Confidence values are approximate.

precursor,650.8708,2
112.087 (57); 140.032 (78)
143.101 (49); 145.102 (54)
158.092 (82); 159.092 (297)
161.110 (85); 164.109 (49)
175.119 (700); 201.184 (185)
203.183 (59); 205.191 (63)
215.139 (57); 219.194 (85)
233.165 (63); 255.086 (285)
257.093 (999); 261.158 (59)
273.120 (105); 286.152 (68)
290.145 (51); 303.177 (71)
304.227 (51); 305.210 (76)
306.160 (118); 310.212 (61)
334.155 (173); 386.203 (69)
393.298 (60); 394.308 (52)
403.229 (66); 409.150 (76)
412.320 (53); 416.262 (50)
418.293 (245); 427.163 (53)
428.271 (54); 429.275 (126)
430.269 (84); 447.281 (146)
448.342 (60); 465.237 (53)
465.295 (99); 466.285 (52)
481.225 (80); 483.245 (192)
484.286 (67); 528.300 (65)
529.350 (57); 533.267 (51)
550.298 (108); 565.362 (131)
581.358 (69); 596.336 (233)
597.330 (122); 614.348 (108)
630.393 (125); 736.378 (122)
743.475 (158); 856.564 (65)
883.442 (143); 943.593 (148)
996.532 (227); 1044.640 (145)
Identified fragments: 175.119 -> y_1 +R, 290.145 -> y_2 +D, 403.229 -> y_3 +L, 550.298 -> y_4 +F, 736.378 -> y_5 +W, 883.442 -> y_6 +F, 418.293 -> b_1 +[iTRAQ8plex]-L, 565.362 -> b_2 +F, 158.092 -> y_1-NH3, 273.120 -> y_2-NH3, 386.203 -> y_3-NH3, 533.267 -> y_4-NH3, 481.225 -> internal FWF, 112.087 -> Imm-R-NH3, 159.092 -> Imm-W, 305.210 -> whole tag
Putative peptide: [iTRAQ8plex]-LFWFLDR - very strong, 99%
PTMs: an iTRAQ 8-plex tag on the N-terminus | Chemical formula: C58[13C]7H93N14[15N]O13 | Calculated monoisotopic mass: 1299.7282 Da | Precursor error: -0.9 ppm | Backbone bonds with an ion: 6 of 6 | Measured neutral mass: 1299.727 Da

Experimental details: The sample derives from Phaeodactylum tricornutum. Conditions of this sample: material: cells. The proteins had been digested by trypsin. Data were collected on LTQ Orbitrap Velos.